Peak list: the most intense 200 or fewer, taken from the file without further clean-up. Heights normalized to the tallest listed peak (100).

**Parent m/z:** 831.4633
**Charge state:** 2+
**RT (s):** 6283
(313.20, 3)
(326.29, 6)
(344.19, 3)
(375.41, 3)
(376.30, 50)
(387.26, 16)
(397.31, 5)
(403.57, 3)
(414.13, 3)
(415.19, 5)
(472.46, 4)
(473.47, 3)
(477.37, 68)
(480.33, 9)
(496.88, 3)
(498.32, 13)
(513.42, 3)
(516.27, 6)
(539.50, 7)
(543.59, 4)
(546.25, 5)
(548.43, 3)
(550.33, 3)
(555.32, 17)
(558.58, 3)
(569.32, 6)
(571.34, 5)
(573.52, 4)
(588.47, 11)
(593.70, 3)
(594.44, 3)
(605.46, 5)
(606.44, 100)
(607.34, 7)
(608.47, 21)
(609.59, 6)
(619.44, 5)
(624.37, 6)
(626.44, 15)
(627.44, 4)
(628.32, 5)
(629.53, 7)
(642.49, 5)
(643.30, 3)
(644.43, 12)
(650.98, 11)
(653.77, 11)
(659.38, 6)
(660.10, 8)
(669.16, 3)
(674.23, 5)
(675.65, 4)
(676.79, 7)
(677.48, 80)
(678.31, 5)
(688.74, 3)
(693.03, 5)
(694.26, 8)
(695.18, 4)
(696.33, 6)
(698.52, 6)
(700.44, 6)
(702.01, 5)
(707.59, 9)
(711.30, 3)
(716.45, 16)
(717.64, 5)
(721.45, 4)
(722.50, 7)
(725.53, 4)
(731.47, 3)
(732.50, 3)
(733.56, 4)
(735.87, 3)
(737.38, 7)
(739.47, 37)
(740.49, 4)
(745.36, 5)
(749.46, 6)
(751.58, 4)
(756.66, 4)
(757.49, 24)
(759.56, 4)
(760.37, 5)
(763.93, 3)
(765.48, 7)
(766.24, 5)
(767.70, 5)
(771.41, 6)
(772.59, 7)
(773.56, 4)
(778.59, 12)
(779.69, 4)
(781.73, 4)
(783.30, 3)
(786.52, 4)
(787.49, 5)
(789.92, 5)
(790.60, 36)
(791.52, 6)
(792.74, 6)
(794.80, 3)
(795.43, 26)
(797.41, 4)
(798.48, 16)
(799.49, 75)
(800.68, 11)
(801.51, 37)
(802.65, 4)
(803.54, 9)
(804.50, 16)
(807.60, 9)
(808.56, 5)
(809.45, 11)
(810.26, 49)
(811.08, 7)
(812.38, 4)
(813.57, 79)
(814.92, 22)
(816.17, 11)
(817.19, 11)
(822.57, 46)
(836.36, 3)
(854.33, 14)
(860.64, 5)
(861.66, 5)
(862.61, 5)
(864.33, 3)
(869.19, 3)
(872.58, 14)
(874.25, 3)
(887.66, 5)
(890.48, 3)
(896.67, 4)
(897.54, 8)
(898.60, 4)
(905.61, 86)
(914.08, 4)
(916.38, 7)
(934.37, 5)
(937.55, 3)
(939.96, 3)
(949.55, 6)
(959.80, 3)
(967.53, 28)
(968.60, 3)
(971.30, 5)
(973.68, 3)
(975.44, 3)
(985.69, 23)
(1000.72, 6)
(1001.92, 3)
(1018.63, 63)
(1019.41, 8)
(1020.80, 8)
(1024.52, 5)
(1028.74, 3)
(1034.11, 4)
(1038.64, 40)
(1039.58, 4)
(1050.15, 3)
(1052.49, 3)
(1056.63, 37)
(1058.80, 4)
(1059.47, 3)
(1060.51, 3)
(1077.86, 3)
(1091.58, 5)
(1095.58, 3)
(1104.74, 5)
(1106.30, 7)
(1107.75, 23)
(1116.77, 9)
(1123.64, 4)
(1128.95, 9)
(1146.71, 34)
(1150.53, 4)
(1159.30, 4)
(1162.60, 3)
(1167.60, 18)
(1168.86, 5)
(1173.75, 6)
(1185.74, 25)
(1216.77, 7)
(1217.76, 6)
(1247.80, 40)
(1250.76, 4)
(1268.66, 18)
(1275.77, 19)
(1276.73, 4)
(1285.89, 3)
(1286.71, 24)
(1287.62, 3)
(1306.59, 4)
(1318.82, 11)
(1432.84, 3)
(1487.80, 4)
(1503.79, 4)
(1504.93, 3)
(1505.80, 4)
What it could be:
  ETLATQLDLAETK[+229.1629], 99%
Molecular formula: C69[13C]4H125N16[15N]O26; Organism: Homo sapiens; Order not shown by the fragments: E1-T2
Peak assignments: y1+ at 376.30; y2+ at 477.37; y3+ at 606.44; y4+ at 677.48; y5+ at 790.60; y6+ at 905.61; y7+ at 1018.63; y8+ at 1146.71; y9+ at 1247.80; y10+ at 1318.82; y11++ at 716.45; b3+ at 344.19; b4+ at 415.19; b5+ at 516.27; b6+ at 644.43; b7+ at 757.49; b8+ at 872.58; b9+ at 985.69; b10+ at 1056.63; b11+ at 1185.74; b12+ at 1286.71; y3-H2O+ at 588.47; y5-H2O+ at 772.59; y10-H2O++ at 650.98; y11-H2O++ at 707.59; b3-H2O+ at 326.29; b4-H2O+ at 397.31; b5-H2O+ at 498.32; b6-H2O+ at 626.44; b7-H2O+ at 739.47; b9-H2O+ at 967.53; b10-H2O+ at 1038.64; b11-H2O+ at 1167.60; b12-H2O+ at 1268.66; a4+ at 387.26; p-H2O++ at 822.57; y3+ 13C at 607.34; y4+ 13C at 678.31; y5+ 13C at 791.52; b12+ 13C at 1287.62

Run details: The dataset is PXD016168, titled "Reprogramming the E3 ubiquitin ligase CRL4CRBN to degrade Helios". The sample originates from Homo sapiens. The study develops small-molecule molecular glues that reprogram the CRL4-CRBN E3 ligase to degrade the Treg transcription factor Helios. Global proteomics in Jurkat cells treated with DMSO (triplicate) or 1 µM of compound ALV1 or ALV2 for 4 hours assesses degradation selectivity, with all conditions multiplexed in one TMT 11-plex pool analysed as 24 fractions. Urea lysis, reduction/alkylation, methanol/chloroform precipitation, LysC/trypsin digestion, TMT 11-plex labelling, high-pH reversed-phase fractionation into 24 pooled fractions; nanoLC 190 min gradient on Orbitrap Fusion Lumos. The sample: run type: fraction series; strain: Jurkat; material: cells; health: T-cell acute lymphoblastic leukemia cell line; time: 4 hours; tmt channels: vehicle (DMSO) x3, ALV1 1 µM, ALV2 1 µM; fraction: 20. The proteins had been digested by trypsin. Instrument used: Orbitrap Fusion Lumos. Fragmentation used: CID. Low-resolution MS/MS; allow 0.5 m/z on fragment masses.